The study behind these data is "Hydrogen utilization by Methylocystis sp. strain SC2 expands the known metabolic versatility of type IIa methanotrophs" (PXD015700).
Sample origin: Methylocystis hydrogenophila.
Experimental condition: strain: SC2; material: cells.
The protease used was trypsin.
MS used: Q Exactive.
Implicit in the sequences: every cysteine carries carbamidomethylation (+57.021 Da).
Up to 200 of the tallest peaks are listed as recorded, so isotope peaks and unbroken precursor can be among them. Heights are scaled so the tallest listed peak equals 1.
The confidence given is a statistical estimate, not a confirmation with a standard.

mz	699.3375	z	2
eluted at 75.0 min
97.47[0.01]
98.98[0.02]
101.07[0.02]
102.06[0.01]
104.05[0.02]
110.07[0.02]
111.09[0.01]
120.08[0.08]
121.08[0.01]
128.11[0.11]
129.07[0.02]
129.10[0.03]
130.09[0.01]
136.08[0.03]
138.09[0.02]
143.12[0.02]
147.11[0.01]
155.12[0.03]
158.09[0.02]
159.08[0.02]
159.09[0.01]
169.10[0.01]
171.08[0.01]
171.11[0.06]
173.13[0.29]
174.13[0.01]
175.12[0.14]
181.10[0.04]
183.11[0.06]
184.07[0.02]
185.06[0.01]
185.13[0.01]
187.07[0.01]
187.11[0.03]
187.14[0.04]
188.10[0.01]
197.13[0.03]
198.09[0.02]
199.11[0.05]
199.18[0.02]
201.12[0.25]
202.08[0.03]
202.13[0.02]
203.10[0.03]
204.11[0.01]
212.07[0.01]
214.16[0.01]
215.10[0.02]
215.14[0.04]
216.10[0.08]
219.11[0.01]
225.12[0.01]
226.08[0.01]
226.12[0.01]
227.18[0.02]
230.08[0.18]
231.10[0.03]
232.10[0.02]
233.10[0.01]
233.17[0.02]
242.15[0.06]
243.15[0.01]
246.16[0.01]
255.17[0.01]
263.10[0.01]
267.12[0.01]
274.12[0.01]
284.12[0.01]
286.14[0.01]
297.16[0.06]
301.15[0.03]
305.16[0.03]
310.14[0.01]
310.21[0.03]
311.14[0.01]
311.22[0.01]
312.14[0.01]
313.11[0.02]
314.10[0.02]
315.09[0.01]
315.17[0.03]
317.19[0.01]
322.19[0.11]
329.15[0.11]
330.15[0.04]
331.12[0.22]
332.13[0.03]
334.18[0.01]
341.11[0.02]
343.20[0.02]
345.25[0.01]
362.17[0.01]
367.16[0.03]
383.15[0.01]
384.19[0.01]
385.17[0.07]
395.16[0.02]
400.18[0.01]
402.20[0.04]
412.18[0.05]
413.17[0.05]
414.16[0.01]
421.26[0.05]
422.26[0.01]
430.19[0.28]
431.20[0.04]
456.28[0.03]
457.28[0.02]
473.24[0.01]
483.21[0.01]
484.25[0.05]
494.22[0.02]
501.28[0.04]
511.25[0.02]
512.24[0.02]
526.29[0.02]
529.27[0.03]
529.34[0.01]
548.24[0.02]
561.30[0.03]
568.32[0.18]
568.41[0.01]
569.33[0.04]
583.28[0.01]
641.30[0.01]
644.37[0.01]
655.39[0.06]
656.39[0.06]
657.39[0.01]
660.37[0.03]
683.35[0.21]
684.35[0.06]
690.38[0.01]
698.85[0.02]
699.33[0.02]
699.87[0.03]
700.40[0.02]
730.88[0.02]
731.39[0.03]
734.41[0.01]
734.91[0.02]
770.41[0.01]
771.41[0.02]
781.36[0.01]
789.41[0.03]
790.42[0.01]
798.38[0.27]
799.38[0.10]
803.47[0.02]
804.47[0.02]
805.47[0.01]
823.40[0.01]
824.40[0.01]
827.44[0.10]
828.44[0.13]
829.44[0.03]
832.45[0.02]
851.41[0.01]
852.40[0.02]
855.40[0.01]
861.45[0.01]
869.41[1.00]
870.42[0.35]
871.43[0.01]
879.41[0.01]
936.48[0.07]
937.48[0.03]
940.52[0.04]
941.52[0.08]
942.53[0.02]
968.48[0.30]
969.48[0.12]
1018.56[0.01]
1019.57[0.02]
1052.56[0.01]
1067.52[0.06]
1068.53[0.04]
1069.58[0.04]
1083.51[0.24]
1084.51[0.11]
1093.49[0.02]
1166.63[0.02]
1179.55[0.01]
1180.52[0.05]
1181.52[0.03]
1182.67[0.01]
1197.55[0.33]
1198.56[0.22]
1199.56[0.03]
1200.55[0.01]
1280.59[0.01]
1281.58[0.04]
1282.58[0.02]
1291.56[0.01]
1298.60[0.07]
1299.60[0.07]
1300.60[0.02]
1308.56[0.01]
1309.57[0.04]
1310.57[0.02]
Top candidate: VTNDVADDFVFR
Confidence: 99%
Modified residues: none
Monoisotopic mass: 1396.6623 Da
Cleavages seen: 11 of 11
Precursor neutral mass: 1396.660 Da
Matched peaks:
  120.08 imm(F)
  121.08 imm(F) iso1
  143.12 VA-CO internal
  158.09 y1-NH3
  159.08 AD-CO internal
  171.11 VA internal
  173.13 a2
  174.13 a2 iso1
  175.12 y1
  183.11 b2-H2O
  187.07 AD internal
  187.11 DV-CO internal
  188.10 TN-CO internal
  198.09 TN-H2O internal
  201.12 b2
  202.08 ND-CO internal
  202.13 b2 iso1
  215.10 DV internal
  216.10 TN internal
  230.08 ND internal
  263.10 DF internal
  286.14 DVA internal
  297.16 b3-H2O
  305.16 y2-NH3
  313.11 TND-H2O internal
  315.17 b3
  322.19 y2
  329.15 NDV internal
  330.15 NDV internal iso1
  331.12 TND internal
  332.13 TND internal iso1
  362.17 DFV internal
  400.18 NDVA internal
  402.20 a4
  412.18 b4-H2O
  413.17 b4-NH3
  421.26 y3
  422.26 y3 iso1
  430.19 b4
  431.20 b4 iso1
  511.25 b5-H2O
  568.32 y4
  569.33 y4 iso1
  583.28 b6-NH3
  641.30 y11-NH3++
  683.35 y5
  684.35 y5 iso1
  781.36 y6-NH3
  798.38 y6
  799.38 y6 iso1
  851.41 y7-H2O
  869.41 y7
  870.42 y7 iso1
  871.43 y7 iso2
  968.48 y8
  969.48 y8 iso1
  1083.51 y9
  1084.51 y9 iso1
  1179.55 y10-H2O
  1180.52 y10-NH3
  1181.52 y10-NH3 iso1
  1197.55 y10
  1198.56 y10 iso1
  1199.56 y10 iso2
  1280.59 y11-H2O
  1281.58 y11-NH3
  1282.58 y11-NH3 iso1
  1298.60 y11
  1299.60 y11 iso1
  1300.60 y11 iso2
Looks chimeric with: LTIQIGDGPALAAR, charge 2, m/z 698.40; its peaks: b2 215.14, y2 246.16, y3 317.19, b4 456.28, y7 655.39, y8 770.41, y9 827.44, y10 940.52